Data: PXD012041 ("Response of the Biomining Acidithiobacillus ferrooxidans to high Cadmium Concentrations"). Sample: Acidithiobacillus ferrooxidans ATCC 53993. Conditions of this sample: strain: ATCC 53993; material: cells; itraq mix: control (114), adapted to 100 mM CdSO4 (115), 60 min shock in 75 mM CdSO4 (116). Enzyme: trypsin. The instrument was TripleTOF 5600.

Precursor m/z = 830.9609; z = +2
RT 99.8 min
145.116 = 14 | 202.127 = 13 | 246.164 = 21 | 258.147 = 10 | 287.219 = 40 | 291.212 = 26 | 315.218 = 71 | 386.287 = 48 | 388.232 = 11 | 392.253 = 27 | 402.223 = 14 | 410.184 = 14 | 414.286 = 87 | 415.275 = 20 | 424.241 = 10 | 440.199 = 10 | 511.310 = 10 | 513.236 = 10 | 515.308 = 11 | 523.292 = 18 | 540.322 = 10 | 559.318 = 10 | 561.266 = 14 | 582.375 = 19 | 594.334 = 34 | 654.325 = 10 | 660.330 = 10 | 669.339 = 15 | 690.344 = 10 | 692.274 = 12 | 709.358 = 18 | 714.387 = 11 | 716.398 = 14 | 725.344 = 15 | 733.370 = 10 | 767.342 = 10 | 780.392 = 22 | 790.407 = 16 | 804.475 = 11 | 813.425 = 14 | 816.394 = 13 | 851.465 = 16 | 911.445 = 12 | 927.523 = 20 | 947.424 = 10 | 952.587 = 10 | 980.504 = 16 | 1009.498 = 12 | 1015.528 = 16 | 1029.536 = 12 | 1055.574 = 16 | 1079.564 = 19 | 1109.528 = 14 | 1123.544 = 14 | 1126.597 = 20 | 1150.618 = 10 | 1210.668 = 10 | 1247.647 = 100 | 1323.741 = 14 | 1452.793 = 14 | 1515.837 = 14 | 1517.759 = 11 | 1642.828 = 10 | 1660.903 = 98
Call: [iTRAQ4plex]-GLVPAVEAADAMTK[iTRAQ4plex], secure, 99%
Elemental formula: C67[13C]6H125N17[15N]2O22S | Monoisotopic mass: 1659.9109 Da | Bonds covered: 8 of 13 | Protein: BMC domain-containing protein (csoS1C, Q9X5Z6) | Residues: 16-29 | Species: Acidithiobacillus ferrooxidans
Marked peaks:
202.127,b1
287.219,a2
291.212,y1
315.218,b2
386.287,a3
414.286,b3
582.375,b5
594.334,y4
709.358,y5
780.392,y6
1079.564,y9
1247.647,y11
1660.903,precursor